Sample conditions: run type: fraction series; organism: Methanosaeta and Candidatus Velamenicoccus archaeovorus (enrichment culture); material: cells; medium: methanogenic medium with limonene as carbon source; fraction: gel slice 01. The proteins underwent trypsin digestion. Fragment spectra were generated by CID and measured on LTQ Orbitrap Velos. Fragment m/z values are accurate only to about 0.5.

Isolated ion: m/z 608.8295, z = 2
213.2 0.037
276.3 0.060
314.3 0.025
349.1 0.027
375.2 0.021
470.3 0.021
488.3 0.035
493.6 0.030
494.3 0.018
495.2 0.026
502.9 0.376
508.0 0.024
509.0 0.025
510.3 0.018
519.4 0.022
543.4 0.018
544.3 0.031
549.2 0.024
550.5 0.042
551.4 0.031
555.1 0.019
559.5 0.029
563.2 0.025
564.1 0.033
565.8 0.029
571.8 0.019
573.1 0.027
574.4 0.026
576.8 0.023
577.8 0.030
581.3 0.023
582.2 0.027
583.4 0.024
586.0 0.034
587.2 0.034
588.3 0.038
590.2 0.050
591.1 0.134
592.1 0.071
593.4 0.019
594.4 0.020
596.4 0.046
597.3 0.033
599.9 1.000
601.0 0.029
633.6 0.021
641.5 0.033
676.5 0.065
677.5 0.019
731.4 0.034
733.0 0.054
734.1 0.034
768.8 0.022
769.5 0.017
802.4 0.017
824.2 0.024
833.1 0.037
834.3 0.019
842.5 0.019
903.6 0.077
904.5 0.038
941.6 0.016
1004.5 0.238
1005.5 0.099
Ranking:
  VLTGDNELVTR [99%]
PTMs: none
Elemental formula: C51H89N15O19
Theoretical neutral mass: 1215.6459 Da
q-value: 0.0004
Residues whose order the peaks leave open: V1-L2, G4-D5, N6-E7, T10-R11
Ions assigned: 213.2 -> b2, 276.3 -> y2, 314.3 -> b3, 375.2 -> y3, 470.3 -> y4-H2O, 488.3 -> y4, 502.9 -> y9^2+, 599.9 -> parent-H2O^2+, 731.4 -> y6, 842.5 -> b8, 903.6 -> y8, 904.5 -> y8 iso1, 1004.5 -> y9, 1005.5 -> y9 iso1